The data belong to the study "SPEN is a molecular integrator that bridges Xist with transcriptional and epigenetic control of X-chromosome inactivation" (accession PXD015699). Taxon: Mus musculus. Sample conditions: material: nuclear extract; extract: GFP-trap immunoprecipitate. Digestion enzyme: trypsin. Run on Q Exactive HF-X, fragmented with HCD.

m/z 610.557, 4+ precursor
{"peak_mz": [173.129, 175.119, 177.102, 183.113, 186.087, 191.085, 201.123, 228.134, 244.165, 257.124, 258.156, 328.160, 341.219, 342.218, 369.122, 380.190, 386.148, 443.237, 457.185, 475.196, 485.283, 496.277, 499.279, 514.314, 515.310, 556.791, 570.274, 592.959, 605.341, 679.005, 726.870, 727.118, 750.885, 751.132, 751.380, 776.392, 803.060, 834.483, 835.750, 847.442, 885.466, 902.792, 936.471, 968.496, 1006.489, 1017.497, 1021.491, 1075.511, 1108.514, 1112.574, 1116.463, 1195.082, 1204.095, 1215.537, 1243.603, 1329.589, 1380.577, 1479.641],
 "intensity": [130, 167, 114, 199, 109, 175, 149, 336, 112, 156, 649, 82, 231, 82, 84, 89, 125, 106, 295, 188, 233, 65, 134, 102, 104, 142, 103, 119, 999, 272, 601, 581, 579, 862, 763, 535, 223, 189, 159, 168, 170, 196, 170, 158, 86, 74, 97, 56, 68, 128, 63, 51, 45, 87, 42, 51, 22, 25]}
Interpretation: LNVIRNDNDSWDYTKPYLGR (confidence 0.90)
Theoretical neutral mass: 2438.1979 Da
Share of listed intensity explained: 17%
Cleavages seen: 6 of 19
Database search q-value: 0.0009
Species: Mus musculus
Annotated peaks: 175.119 [y(1)]; 605.341 [y(5)]; 834.483 [y(7)]; 499.279 [y(8)²⁺]; 1112.574 [y(9)]; 556.791 [y(9)²⁺]; 228.134 [b(2)]